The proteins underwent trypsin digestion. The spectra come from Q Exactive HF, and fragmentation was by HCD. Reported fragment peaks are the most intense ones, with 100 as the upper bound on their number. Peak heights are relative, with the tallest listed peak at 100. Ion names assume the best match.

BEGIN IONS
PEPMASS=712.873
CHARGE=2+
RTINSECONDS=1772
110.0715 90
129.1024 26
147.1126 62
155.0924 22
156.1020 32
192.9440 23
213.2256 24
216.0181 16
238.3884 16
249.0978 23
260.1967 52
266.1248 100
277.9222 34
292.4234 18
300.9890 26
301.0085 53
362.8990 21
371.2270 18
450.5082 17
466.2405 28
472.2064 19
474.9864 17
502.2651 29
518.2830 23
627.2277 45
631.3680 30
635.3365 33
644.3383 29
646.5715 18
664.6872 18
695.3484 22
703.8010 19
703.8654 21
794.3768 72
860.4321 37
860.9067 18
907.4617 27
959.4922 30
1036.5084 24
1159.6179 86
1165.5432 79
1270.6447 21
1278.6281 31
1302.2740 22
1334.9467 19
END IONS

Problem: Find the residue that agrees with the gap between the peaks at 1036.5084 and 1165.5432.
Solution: Observed difference: 129.0348. Matching residue: glutamate (E). Residue mass: 129.0426.

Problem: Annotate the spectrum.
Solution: 147.1126 [y1+ +K]; 260.1967 [y2+ +L]; 518.2830 [y4+ +EE]; 631.3680 [y5+ +L]; 860.4321 [y7+ +ND]; 959.4922 [y8+ +V]; 1159.6179 [y9+ +K[+72.0211]]; 644.3383 [y10++ +Q]; 266.1248 [b2+ +HQ]; 466.2405 [b3+ +K[+72.0211]]; 794.3768 [b6+ +VND]; 907.4617 [b7+ +L]; 1036.5084 [b8+ +E]; 1165.5432 [b9+ +E]; 1278.6281 [b10+ +L]; 129.1024 [y1-H2O+]; 371.2270 [y3-H2O+]; 1270.6447 [y10-NH3+]; 635.3365 [y10-H2O++]; 249.0978 [b2-NH3+]; 703.8654 [p-H2O++]; 472.2064 [internal NDLE]; 110.0715 [imm(H)]

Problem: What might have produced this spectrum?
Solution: HQK[+72.0211]VNDLEELK [90%]

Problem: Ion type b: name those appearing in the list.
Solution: b2, b3, b6, b7, b8, b9 and b10.

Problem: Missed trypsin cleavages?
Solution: No missed cleavages.